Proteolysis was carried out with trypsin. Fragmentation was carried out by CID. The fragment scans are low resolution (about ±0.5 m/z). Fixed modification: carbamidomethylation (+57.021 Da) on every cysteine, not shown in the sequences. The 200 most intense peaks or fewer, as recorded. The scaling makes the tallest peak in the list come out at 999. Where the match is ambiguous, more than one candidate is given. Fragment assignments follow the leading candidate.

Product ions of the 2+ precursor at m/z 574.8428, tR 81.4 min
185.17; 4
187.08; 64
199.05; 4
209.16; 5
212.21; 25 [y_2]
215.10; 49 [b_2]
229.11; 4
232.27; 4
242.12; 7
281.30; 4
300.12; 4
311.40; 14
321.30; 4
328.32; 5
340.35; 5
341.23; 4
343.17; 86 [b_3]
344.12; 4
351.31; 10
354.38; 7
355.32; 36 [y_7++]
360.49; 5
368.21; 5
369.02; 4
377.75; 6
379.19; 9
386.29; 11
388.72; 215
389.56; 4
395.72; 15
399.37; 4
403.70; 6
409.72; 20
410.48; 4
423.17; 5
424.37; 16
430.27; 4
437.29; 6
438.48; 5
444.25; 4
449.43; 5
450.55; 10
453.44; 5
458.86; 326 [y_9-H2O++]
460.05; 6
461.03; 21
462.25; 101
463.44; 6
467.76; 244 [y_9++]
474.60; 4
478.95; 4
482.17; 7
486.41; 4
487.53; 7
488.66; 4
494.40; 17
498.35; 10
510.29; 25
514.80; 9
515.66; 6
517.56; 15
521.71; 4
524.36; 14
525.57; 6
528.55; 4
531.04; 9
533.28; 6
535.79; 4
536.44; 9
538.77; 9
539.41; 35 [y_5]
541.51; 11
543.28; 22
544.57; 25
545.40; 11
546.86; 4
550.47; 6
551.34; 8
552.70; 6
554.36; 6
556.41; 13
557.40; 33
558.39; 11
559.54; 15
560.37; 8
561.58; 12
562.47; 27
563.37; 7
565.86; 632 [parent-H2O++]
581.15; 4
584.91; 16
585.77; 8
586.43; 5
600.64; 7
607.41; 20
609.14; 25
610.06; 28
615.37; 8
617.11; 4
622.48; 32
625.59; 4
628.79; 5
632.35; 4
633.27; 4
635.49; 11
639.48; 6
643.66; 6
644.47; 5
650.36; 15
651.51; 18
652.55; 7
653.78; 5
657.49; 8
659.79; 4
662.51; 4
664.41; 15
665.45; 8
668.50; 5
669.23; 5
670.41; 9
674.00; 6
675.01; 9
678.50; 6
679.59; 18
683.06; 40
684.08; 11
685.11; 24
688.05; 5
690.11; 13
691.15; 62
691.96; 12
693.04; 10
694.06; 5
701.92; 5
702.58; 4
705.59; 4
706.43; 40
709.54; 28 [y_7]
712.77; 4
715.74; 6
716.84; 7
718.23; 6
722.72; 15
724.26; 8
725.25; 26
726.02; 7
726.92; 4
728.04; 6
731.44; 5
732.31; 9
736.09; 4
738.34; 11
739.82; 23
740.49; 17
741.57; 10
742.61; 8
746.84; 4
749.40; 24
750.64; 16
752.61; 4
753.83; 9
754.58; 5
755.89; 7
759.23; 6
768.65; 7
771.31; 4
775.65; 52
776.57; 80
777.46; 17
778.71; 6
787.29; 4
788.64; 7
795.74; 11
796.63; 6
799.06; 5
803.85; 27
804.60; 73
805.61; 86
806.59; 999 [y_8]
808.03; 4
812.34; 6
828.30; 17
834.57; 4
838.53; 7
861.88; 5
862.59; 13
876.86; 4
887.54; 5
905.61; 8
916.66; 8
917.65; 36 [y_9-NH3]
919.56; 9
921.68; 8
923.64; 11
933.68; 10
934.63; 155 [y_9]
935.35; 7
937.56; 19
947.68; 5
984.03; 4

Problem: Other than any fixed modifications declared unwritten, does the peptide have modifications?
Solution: Yes. On the peptide: a heavy SILAC label on K11.

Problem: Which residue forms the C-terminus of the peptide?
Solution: Lysine, written K.

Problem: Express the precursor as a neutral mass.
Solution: 1147.671 Da. Working: subtract the proton mass 1.00728 from the m/z, then multiply by 2.

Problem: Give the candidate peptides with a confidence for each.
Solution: {"TLQPGLDLVGK[+8.0142]": 0.99}